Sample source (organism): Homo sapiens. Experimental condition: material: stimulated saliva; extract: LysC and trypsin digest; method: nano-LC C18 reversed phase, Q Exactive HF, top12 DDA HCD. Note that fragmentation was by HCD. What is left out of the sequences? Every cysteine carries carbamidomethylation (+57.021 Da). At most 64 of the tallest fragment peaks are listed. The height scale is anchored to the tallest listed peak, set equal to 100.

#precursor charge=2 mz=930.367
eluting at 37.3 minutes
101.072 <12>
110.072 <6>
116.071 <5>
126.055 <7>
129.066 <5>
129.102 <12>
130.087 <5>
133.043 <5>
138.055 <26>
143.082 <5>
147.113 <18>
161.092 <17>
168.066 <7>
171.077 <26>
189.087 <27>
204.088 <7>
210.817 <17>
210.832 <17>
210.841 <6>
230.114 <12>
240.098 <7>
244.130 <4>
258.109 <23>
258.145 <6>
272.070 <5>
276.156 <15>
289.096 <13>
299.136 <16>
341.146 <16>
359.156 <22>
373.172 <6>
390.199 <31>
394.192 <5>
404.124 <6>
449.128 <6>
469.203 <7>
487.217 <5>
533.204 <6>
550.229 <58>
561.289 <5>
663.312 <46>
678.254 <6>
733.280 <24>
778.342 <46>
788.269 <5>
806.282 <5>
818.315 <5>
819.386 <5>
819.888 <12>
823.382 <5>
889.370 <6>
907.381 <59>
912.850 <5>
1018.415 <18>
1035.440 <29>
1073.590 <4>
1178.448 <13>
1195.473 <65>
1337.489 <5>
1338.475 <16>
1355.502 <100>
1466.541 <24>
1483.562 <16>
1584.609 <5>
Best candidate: TSSTQCCQEDLCNEK (confidence 0.99)
Calculated monoisotopic mass: 1858.7132 Da
Source protein: Lymphocyte antigen 6D (LY6D, Q14210)
Location: 81-95
Protein's organism: Homo sapiens
Peak identities: [(101.072, "imm. Q"), (129.102, "y1-H2O"), (130.087, "y1-NH3"), (133.043, "imm. C(cam)"), (147.113, "y1"), (161.092, "a2"), (171.077, "b2-H2O"), (189.087, "b2"), (230.114, "internal-TQ"), (258.109, "b3-H2O"), (258.145, "y2-H2O"), (276.156, "y2"), (289.096, "internal-QC"), (359.156, "b4-H2O"), (373.172, "y3-NH3"), (390.199, "y3"), (404.124, "internal-CNE"), (449.128, "internal-QCC"), (487.217, "b5-H2O"), (533.204, "y4-NH3"), (550.229, "y4"), (663.312, "y5"), (678.254, "y10 2+"), (733.280, "y11-H2O 2+"), (778.342, "y6"), (889.370, "y7-H2O"), (907.381, "y7"), (1018.415, "y8-NH3"), (1035.440, "y8"), (1178.448, "y9-NH3"), (1195.473, "y9"), (1337.489, "y10-H2O"), (1338.475, "y10-NH3"), (1355.502, "y10"), (1466.541, "y11-NH3"), (1483.562, "y11"), (1584.609, "y12")]